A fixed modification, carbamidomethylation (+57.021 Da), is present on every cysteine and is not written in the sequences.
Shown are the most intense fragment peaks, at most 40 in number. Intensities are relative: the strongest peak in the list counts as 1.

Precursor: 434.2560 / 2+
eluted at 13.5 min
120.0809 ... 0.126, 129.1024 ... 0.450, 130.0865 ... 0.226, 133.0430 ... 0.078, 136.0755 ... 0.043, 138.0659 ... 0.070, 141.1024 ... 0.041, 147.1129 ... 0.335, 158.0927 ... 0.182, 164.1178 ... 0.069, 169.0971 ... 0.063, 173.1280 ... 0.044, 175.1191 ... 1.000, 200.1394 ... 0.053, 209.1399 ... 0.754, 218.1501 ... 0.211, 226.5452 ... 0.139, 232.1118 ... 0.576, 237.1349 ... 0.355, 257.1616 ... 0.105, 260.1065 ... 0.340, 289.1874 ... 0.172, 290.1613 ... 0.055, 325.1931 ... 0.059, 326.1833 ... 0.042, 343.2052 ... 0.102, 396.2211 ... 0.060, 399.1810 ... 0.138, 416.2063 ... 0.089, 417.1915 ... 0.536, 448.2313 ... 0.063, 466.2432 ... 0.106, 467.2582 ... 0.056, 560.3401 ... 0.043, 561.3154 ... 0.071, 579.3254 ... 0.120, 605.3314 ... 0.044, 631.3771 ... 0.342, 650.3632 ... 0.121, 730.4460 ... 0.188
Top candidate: KAEIAHAK
Conf.: 0.50
Runners-up: KAEIHAAK 0.40
The order of two neighbouring residues is in doubt.
Ions assigned for the first candidate: 147.1129 = y1 | 218.1501 = y2 | 200.1394 = b2 | 650.3632 = b6 | 129.1024 = y1-18 | 130.0865 = y1-17

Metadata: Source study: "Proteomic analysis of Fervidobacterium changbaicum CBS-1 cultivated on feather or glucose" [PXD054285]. The sample analysed here came from Fervidobacterium changbaicum. The sample: strain: CBS-1; genome: CP026721. Proteins were subjected to digestion with trypsin. For these measurements the instrument was Orbitrap Exploris 480.